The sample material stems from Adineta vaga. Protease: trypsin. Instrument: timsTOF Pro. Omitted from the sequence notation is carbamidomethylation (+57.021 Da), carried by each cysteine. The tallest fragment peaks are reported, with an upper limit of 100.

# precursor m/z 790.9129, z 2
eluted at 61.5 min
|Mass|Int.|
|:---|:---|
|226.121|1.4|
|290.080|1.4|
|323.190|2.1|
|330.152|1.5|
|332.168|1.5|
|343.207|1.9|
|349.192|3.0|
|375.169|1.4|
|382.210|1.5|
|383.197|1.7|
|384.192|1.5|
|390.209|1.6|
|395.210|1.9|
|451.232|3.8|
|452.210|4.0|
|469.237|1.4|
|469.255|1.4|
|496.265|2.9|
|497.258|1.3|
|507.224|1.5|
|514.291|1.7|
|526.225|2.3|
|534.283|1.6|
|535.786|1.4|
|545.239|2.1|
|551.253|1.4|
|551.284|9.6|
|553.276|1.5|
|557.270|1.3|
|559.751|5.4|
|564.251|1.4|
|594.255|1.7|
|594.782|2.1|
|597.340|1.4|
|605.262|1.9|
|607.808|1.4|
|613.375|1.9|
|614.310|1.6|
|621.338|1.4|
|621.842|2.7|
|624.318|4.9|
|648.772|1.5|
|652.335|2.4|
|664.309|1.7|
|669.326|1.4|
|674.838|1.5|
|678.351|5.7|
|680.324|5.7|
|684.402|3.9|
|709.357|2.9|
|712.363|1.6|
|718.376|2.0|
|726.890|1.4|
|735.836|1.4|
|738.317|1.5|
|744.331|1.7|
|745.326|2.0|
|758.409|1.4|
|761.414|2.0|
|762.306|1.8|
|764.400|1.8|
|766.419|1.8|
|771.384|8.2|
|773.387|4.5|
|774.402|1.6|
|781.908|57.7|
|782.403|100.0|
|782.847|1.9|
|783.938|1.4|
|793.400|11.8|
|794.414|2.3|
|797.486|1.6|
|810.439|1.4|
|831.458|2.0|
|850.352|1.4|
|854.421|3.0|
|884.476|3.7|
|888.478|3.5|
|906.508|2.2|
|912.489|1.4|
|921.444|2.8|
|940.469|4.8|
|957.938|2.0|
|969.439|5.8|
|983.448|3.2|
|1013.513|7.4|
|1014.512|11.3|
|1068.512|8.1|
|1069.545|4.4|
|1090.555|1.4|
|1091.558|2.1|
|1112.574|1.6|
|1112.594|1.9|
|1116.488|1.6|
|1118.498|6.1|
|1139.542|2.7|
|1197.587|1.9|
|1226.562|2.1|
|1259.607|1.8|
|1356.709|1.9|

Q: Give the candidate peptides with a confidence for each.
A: QPDKVELFQFMAK (secure, 99%)

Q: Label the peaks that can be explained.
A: 349.192 [y3+], 496.265 [y4+], 624.318 [y5+], 771.384 [y6+], 884.476 [y7+], 1013.513 [y8+], 1112.574 [y9+], 678.351 [y11++], 726.890 [y12++], 226.121 [b2+], 469.237 [b4+], 810.439 [b7+], 332.168 [y3-NH3+], 718.376 [y12-NH3++], 451.232 [b4-H2O+], 452.210 [b4-NH3+], 551.284 [b5-NH3+], 680.324 [b6-NH3+], 793.400 [b7-NH3+], 940.469 [b8-NH3+], 534.283 [b9-H2O++], 607.808 [b10-H2O++], 709.357 [b12-NH3++], 781.908 [precursor-H2O++], 782.403 [precursor-NH3++]

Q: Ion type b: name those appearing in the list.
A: b2, b4 and b7.

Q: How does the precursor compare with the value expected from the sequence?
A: The calculated m/z comes out at 790.9107, for an error of +2.8 ppm.

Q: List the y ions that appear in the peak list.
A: y3, y4, y5, y6, y7, y8, y9, y11 and y12.

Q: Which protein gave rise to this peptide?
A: Methionine--tRNA ligase, cytoplasmic (XAT740_LOCUS43120, A0A815X7V5, Adineta ricciae), residues 402 to 414; it is shared, with other genes numbering 12.